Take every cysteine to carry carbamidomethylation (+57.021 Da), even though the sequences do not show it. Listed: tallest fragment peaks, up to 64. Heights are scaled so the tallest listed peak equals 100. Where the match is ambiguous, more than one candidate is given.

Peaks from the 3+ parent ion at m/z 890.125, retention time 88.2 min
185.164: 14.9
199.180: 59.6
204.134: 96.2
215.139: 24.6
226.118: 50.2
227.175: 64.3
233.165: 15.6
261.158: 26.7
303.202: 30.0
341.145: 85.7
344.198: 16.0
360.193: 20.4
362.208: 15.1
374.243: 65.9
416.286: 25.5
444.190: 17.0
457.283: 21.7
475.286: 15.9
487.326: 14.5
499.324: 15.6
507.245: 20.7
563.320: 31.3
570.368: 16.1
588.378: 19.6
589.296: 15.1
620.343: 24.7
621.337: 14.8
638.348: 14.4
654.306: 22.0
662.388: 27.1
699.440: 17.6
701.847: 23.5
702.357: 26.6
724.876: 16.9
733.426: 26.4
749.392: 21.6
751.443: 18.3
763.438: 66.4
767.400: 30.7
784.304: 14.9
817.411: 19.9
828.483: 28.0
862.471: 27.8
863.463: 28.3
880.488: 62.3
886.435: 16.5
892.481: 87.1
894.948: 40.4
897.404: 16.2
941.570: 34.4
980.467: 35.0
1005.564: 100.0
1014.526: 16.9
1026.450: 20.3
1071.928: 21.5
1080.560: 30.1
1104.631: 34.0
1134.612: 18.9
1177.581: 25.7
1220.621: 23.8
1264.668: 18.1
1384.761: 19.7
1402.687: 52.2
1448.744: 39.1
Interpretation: IIFLTYEPQDPSCVLETVM(ox)LVGK (secure, 99%)
Modified residues: oxidation on M19 | Molecular formula: C121H194N26O37S2 | Intensity explained: 71% | Bond coverage: 17 of 22 | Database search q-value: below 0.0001
Assignments:
- a2, 199.180
- y2, 204.134
- int. LT, 215.139
- int. PQ, 226.118
- b2, 227.175
- int. IF-28, 233.165
- int. IF, 261.158
- y3, 303.202
- int. PQD, 341.145
- int. FLT-18, 344.198
- int. VM(ox)L, 360.193
- int. FLT, 362.208
- b3, 374.243
- y4, 416.286
- int. PSCV, 444.190
- b4, 487.326
- y5-64, 499.324
- int. LTYE, 507.245
- y5, 563.320
- b5-18, 570.368
- b5, 588.378
- y6, 662.388
- y7-64, 699.440
- y13^2+, 724.876
- b6-18, 733.426
- b6, 751.443
- y7, 763.438
- y8-64, 828.483
- b7-18, 862.471
- b7, 880.488
- y16-17^2+, 886.435
- y8, 892.481
- y16^2+, 894.948
- y9-64, 941.570
- y9, 1005.564
- y10, 1104.631
- b10, 1220.621
- y11, 1264.668
- y13, 1448.744

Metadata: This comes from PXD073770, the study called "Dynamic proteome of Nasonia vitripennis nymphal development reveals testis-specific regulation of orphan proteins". This one is from Nasonia vitripennis. Cleaved with trypsin. Mass spectrometer: Q Exactive HF.